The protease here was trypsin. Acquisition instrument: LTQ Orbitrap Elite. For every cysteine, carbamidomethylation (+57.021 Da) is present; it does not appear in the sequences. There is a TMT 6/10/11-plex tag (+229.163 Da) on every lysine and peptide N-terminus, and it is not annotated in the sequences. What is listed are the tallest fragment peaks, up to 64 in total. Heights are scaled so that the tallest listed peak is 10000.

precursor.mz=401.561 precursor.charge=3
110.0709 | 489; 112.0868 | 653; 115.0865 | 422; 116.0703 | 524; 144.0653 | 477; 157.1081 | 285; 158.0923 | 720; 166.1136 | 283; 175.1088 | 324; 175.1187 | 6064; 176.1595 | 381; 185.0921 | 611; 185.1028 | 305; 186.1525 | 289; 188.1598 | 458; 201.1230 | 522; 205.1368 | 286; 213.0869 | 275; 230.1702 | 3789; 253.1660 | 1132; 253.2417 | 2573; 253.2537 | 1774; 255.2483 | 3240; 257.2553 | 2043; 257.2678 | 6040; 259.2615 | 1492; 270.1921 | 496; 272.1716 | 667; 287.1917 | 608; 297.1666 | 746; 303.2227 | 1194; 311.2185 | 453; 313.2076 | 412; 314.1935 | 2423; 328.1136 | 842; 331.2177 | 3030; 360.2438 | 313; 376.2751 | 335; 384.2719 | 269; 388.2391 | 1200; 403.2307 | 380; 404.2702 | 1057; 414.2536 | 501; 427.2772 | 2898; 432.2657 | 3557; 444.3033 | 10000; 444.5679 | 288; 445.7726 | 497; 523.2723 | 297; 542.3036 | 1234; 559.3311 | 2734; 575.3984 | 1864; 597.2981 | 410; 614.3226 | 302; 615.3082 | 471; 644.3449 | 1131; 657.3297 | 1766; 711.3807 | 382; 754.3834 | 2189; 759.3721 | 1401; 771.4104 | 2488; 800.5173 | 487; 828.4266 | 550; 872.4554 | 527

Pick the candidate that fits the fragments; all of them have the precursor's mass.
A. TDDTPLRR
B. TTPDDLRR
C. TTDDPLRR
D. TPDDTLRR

The answer is B.

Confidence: confident
Marked peaks: y1 = 175.1187 | y2^2 = 166.1136 | y3 = 444.3033 | y4 = 559.3311 | y6 = 771.4104 | b1 = 331.2177 | b2 = 432.2657 | b4 = 644.3449 | b5 = 759.3721 | b6 = 872.4554 | y1-H2O = 157.1081 | y1-NH3 = 158.0923 | y2-H2O = 313.2076 | y2-NH3 = 314.1935 | y3-NH3 = 427.2772 | y4-NH3 = 542.3036 | y5-NH3 = 657.3297 | y6-NH3 = 754.3834 | b2-H2O = 414.2536 | a1 = 303.2227 | a2 = 404.2702 | PD-CO internal = 185.0921 | PD internal = 213.0869 | LR internal = 270.1921 | PDD internal = 328.1136 | PDDLR internal = 597.2981 | immonium R-NH3 = 112.0868 | whole tag = 230.1702